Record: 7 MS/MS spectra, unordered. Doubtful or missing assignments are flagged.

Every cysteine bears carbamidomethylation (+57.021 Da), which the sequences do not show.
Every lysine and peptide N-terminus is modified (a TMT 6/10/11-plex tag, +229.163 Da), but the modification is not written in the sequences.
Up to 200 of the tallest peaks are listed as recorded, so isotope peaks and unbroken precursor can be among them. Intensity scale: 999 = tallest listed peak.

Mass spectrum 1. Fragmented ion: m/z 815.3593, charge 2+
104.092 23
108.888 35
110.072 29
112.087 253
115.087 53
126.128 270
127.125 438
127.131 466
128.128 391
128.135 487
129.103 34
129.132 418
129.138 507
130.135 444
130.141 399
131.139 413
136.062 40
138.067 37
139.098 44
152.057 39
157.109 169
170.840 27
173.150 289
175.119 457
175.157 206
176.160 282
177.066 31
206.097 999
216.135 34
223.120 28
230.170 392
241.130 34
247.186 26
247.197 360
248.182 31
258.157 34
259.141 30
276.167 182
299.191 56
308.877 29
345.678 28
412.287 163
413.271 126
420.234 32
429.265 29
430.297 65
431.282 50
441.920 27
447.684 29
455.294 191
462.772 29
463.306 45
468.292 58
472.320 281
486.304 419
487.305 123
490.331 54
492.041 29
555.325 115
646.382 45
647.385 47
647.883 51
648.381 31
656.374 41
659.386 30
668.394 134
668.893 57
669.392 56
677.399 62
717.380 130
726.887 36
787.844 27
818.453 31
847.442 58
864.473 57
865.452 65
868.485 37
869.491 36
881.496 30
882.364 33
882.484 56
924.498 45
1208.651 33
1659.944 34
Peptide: S(ph)RS(ph)RTS(ph)PITR
Chance of being right: 90%
Also possible: S(ph)RSRT(ph)S(ph)PITR (5%)
PTMs: phosphorylation on S1, phosphorylation on S3 and phosphorylation on S6
Theoretical neutral mass: 1628.7041 Da
Protein: Serine/arginine repetitive matrix protein 2 (SRRM2, Q9UQ35)
Fragment matches (first sequence):
mz,ion
112.09,imm(R-NH3)
126.13,tag reporter
127.13,tag reporter
127.13,tag reporter
128.13,tag reporter
128.14,tag reporter
129.13,tag reporter
129.14,tag reporter
130.14,tag reporter
130.14,tag reporter
131.14,tag reporter
157.11,y1-H2O
175.12,y1
230.17,tag ion
258.16,y2-H2O
259.14,y2-NH3
276.17,y2
455.29,b2-H3PO4
468.29,y4-H2O
486.30,y4
487.31,y4 M+1
555.33,y5-H3PO4
656.37,y6-H3PO4

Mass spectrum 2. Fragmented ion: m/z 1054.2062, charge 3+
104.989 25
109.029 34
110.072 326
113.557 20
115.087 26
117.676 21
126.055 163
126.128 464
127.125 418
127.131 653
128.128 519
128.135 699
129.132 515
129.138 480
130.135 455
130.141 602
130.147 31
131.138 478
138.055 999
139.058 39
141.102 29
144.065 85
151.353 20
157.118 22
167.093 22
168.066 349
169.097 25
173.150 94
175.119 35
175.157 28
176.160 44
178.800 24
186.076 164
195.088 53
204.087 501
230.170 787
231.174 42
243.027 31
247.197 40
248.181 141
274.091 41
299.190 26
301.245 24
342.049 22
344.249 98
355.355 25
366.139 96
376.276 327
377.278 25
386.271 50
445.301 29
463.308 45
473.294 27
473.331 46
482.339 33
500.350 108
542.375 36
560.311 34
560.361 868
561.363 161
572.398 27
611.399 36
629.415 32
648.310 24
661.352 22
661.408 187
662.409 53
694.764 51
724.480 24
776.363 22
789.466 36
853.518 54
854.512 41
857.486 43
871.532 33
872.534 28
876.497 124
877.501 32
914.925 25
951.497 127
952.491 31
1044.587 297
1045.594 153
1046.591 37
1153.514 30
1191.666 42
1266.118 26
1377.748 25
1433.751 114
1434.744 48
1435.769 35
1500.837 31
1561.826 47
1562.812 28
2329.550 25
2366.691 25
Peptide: RRS(ph)LEPAENVHGAGGGAFPASQTPSK selected as M+1
Chance of being right: 98%
Also possible: none in contention
PTMs: phosphorylation on S3
Theoretical neutral mass: 3158.6028 Da
Protein: Proto-oncogene tyrosine-protein kinase Src (SRC, P12931)
Fragment matches:
mz,ion
110.07,imm(H)
126.13,tag reporter
127.13,tag reporter
127.13,tag reporter
128.13,tag reporter
128.14,tag reporter
129.13,tag reporter
129.14,tag reporter
130.14,tag reporter
130.14,tag reporter
130.15,tag reporter
131.14,tag reporter
230.17,tag ion
231.17,tag ion M+1
376.28,y1
377.28,y1 M+1
386.27,b1
445.30,y2-H2O
463.31,y2
542.38,b2
560.36,y3
561.36,y3 M+1
611.40,b3-H3PO4
648.31,internal PAENVH
661.41,y4
662.41,y4 M+1
724.48,b4-H3PO4
789.47,y5
853.52,b5-H3PO4
854.51,b5-H3PO4 M+1
876.50,y6
877.50,y6 M+1
951.50,b5
952.49,b5 M+1
1044.59,y8
1045.59,y8 M+1
1046.59,y8 M+2
1191.67,y9
1433.75,y13
1434.74,y13 M+1
1435.77,y13 M+2
1500.84,b11-H3PO4
1561.83,y15
1562.81,y15 M+1

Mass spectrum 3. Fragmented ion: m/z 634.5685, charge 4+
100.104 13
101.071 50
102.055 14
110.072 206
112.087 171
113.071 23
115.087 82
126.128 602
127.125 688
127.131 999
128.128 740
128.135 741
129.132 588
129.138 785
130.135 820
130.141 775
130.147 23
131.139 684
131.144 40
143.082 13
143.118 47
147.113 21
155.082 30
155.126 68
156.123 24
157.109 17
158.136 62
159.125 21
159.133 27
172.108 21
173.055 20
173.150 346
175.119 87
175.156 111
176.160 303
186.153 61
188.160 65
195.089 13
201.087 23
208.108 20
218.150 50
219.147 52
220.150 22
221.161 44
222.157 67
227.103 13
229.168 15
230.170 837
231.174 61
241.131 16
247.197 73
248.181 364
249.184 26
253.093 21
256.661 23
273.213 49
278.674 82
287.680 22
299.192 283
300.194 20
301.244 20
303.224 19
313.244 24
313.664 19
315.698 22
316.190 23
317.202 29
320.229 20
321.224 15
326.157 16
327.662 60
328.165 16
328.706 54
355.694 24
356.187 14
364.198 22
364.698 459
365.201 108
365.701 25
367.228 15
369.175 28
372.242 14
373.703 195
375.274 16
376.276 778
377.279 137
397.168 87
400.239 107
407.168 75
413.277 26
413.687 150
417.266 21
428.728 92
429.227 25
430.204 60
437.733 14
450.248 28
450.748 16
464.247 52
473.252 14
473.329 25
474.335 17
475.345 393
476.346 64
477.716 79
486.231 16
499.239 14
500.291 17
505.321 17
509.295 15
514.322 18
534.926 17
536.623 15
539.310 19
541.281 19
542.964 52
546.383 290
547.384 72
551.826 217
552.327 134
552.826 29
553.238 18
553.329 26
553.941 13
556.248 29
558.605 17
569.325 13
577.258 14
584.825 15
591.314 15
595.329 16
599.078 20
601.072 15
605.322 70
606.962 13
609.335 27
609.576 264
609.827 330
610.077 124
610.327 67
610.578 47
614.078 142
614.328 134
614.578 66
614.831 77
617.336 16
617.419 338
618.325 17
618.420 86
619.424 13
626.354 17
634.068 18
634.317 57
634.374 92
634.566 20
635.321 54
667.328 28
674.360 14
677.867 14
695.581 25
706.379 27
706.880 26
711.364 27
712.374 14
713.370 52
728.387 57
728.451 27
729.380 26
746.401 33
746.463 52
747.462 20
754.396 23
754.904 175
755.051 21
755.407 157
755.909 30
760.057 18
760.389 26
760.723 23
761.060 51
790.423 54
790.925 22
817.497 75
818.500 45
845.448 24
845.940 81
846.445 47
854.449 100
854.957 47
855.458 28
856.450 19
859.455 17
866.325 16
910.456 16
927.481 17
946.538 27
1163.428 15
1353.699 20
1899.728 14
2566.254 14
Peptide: none found

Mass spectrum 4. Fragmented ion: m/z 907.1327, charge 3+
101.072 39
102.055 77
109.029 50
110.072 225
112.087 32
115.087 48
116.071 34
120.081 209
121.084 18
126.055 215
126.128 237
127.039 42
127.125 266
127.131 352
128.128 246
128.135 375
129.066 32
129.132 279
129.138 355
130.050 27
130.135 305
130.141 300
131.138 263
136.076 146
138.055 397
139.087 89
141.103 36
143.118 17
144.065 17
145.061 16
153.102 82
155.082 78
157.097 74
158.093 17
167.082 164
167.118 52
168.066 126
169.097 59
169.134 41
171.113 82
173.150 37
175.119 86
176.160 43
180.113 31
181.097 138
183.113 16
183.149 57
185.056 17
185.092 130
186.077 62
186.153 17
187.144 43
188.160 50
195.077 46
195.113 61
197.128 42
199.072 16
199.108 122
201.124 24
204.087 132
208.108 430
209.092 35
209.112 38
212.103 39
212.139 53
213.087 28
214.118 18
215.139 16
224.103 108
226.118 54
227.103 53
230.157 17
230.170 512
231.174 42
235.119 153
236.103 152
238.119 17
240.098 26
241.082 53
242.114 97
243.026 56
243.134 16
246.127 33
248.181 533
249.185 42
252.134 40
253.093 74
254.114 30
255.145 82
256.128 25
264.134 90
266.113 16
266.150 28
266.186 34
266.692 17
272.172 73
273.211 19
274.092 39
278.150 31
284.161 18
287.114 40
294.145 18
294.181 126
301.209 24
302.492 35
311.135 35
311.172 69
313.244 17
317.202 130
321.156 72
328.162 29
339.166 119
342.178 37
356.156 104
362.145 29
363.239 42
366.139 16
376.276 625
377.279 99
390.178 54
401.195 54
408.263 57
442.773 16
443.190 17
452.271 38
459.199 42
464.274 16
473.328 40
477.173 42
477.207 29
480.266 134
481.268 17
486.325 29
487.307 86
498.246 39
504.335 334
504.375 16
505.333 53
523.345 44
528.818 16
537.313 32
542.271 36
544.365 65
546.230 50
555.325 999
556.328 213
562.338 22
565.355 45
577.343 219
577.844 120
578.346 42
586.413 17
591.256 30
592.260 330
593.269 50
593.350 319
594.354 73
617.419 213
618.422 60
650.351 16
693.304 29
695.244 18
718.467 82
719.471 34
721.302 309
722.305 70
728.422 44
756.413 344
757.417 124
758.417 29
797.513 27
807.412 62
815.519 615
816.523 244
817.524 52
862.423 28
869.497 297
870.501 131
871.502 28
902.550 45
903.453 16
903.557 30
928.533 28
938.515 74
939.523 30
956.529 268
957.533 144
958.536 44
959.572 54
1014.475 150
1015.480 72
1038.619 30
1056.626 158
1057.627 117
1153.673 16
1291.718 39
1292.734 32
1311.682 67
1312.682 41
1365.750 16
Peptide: no reliable match

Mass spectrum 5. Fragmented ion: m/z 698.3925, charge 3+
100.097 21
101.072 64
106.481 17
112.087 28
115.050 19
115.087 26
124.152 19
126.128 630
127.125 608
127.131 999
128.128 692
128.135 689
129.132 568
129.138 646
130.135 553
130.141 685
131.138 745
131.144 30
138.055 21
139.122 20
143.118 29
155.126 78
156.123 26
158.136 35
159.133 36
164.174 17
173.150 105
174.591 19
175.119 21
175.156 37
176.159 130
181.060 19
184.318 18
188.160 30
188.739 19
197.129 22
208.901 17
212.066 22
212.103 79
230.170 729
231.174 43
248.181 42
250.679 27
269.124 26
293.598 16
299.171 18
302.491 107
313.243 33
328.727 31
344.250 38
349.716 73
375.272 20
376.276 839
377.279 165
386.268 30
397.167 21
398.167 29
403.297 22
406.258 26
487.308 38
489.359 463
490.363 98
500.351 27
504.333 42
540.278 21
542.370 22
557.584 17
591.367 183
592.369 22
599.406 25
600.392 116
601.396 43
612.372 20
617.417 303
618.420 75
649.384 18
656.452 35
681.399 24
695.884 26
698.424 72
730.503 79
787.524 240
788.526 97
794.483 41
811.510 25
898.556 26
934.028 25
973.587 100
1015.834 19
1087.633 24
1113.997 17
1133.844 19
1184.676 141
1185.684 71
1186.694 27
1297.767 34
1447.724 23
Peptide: RRSS(ph)LPNGEGLQLK
Chance of being right: 80%
Also possible: RRS(ph)SLPNGEGLQLK (15%)
Protein: Protein phosphatase 1H (PPM1H, Q9ULR3)
Fragment matches (first sequence):
mz,ion
101.07,imm(Q)
112.09,imm(R-NH3)
126.13,tag reporter
127.13,tag reporter
127.13,tag reporter
128.13,tag reporter
128.14,tag reporter
129.13,tag reporter
129.14,tag reporter
130.14,tag reporter
130.14,tag reporter
131.14,tag reporter
131.14,tag reporter
212.10,internal PN
230.17,tag ion
231.17,tag ion M+1
269.12,internal PNG
299.17,internal GLQ
349.72,b4-H3PO4++
376.28,y1
377.28,y1 M+1
386.27,b1
398.17,internal PNGE
406.26,b5-H3PO4++
489.36,y2
490.36,y2 M+1
542.37,b2
599.41,y3-H2O
600.39,y3-NH3
601.40,y3-NH3 M+1
612.37,b3-NH3
617.42,y3
618.42,y3 M+1
649.38,y10++
730.50,y4
787.52,y5
788.53,y5 M+1
811.51,b5-H3PO4
898.56,y6-H2O
973.59,y7
1087.63,y8
1184.68,y9
1185.68,y9 M+1
1186.69,y9 M+2
1297.77,y10
1447.72,y11-NH3

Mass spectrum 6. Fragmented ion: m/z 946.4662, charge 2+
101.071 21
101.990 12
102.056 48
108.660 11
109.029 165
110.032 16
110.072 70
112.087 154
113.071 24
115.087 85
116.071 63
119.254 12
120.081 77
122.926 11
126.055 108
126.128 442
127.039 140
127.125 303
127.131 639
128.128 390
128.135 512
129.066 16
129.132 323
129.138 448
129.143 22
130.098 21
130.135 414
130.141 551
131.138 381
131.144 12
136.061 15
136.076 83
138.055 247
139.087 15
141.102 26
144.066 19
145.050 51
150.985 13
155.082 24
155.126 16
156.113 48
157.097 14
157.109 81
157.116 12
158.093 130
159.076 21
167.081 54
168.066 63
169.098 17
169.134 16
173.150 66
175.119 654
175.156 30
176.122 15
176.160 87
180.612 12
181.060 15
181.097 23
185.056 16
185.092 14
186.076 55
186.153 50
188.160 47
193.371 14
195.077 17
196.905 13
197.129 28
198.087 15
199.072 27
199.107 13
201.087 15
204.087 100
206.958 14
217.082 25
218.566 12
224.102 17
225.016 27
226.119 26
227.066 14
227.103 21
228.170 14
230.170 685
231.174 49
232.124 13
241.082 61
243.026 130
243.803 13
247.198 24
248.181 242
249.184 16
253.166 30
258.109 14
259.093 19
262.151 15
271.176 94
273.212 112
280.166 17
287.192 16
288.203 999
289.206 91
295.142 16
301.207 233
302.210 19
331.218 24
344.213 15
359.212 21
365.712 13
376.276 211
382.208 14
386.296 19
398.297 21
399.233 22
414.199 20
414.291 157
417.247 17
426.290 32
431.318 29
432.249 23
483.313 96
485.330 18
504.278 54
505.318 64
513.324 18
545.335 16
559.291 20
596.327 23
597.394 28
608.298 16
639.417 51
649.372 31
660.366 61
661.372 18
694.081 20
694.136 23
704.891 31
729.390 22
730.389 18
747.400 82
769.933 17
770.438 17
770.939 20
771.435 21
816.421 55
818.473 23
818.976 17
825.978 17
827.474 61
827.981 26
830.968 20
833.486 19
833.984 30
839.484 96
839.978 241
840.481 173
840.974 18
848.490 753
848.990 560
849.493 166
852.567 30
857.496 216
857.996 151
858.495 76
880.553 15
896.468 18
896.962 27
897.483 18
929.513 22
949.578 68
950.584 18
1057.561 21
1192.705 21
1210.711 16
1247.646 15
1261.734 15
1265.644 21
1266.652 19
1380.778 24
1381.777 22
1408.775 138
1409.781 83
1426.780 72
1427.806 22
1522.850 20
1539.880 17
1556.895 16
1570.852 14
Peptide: ALS(ph)RQLS(ph)SGVSEIR
Chance of being right: 70%
Also possible: ALS(ph)RQLSS(ph)GVSEIR (30%)
Protein: Heat shock protein beta-1 (HSPB1, P04792)
Fragment matches (first sequence):
mz,ion
101.07,imm(Q)
102.06,imm(E)
112.09,imm(R-NH3)
126.13,tag reporter
127.13,tag reporter
127.13,tag reporter
128.13,tag reporter
128.14,tag reporter
129.13,tag reporter
129.14,tag reporter
129.14,tag reporter
130.14,tag reporter
130.14,tag reporter
131.14,tag reporter
131.14,tag reporter
157.11,y1-H2O
158.09,y1-NH3
175.12,y1
176.12,y1 M+1
230.17,tag ion
231.17,tag ion M+1
271.18,y2-NH3
273.21,a1
288.20,y2
289.21,y2 M+1
301.21,b1
302.21,b1 M+1
386.30,a2
399.23,y3-H2O
414.29,b2
417.25,y3
483.31,b3-H3PO4
504.28,y4
639.42,b4-H3PO4
660.37,y6
661.37,y6 M+1
729.39,y7-H2O
730.39,y7-H2O M+1
747.40,y7
816.42,y8-H3PO4
880.55,b6-H3PO4
897.48,p-H3PO4++
929.51,y9-H3PO4
1057.56,y10-H3PO4

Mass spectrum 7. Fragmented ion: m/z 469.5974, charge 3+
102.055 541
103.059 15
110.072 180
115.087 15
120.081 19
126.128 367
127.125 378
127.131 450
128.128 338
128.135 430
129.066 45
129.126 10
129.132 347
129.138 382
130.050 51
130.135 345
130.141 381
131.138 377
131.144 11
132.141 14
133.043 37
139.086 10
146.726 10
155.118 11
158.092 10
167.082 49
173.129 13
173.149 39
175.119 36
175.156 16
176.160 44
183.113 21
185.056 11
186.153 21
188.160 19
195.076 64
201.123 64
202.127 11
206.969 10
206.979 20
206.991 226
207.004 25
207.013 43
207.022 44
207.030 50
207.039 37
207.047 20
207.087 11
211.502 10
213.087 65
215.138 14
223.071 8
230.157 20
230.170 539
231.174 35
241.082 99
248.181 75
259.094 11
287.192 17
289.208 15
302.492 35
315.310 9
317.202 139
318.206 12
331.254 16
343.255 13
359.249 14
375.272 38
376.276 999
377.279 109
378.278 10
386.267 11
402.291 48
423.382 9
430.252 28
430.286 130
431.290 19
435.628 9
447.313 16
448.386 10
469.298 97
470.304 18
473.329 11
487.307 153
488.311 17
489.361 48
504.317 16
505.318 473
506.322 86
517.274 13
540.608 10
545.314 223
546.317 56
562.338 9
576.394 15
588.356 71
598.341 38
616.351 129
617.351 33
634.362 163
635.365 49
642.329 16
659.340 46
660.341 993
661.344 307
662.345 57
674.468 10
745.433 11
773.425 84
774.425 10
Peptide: SIDDLEEK
Chance of being right: 99%
Also possible: none in contention
PTMs: only the fixed ones
Theoretical neutral mass: 1405.7706 Da
Fragment matches:
mz,ion
102.06,imm(E)
103.06,imm(E) M+1
126.13,tag reporter
127.13,tag reporter
127.13,tag reporter
128.13,tag reporter
128.14,tag reporter
129.13,tag reporter
129.13,tag reporter
129.14,tag reporter
130.14,tag reporter
130.14,tag reporter
131.14,tag reporter
131.14,tag reporter
132.14,tag reporter M+1
230.17,tag ion
231.17,tag ion M+1
241.08,internal EE-H2O
259.09,internal EE
289.21,a1
317.20,b1
318.21,b1 M+1
359.25,y1-NH3
376.28,y1
377.28,y1 M+1
378.28,y1 M+2
402.29,a2
430.29,b2
431.29,b2 M+1
487.31,y2-H2O
488.31,y2-H2O M+1
505.32,y2
506.32,y2 M+1
545.31,b3
546.32,b3 M+1
616.35,y3-H2O
617.35,y3-H2O M+1
634.36,y3
635.37,y3 M+1
642.33,b4-H2O
660.34,b4
661.34,b4 M+1
662.35,b4 M+2
745.43,a5
773.43,b5
774.43,b5 M+1

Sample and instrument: The sample derives from Homo sapiens. Data acquired on Q Exactive.